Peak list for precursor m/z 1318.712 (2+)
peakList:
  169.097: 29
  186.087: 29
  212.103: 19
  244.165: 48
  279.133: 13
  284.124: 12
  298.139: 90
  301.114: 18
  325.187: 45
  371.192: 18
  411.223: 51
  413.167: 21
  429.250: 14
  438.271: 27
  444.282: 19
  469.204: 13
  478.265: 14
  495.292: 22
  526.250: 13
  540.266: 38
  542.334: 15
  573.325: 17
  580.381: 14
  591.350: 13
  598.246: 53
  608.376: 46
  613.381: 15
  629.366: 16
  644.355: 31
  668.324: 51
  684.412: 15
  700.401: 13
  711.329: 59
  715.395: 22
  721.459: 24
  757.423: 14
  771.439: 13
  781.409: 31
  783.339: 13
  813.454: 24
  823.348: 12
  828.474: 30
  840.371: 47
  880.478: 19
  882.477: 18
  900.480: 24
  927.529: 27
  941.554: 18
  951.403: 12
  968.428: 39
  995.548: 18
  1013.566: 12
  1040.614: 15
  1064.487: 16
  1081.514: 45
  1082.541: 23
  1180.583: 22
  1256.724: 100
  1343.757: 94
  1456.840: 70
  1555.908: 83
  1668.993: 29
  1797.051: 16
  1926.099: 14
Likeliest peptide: NADPAELEQIVLSPAFILAAESLPK
Probability correct: 0.99
Could also be: none
PTMs: none; Elemental formula: C120H194N28O38; Explained intensity: 69%; Bonds covered: 17 of 24; From protein: Collagen alpha-3(VI) chain (COL6A3, P12111); Location: 977-1001; Order taken from the database: N1-A2, P4-A5, P14-I17, S22-L23, P24-K25
Annotation: y12+ at 1256.724; y13+ at 1343.757; int(PAE) at 298.139; y15+ at 1555.908; y14+ at 1456.840; b7+ at 711.329; b6+ at 598.246; int(PAEL) at 411.223; int(PAELEQ) at 668.324; y2+ at 244.165; b8+ at 840.371; b10+ at 1081.514; b9+ at 968.428; int(PAELE) at 540.266; y6+ at 644.355; y8+ at 828.474; b2+ at 186.087; y16+ at 1668.993; int(PA) at 169.097; y7+ at 715.395; b11+ at 1180.583; int(DPAE) at 413.167; y4+ at 444.282; b3+ at 301.114; int(LEQ) at 371.192; y5+ at 573.325; y17+ at 1797.051; b10-NH3+ at 1064.487; int(PAFIL) at 542.334; int(PAFI) at 429.250; y18+ at 1926.099; b5+ at 469.204; b8-NH3+ at 823.348; int(ADP) at 284.124; b9-NH3+ at 951.403

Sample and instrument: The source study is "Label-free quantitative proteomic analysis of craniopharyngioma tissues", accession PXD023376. Organism(s): Homo sapiens. Label-free proteomic comparison of the two craniopharyngioma subtypes, adamantinomatous (ACP) and papillary (PCP), using frozen tumor tissue. Six ACP and six PCP tumors were each analysed by single-run LC-MS/MS to find subtype-associated protein changes. Experimental condition: material: tumor tissue; clinical group: papillary craniopharyngioma. The proteins were cleaved with trypsin. The spectra come from Q Exactive Plus, and fragmentation was by HCD.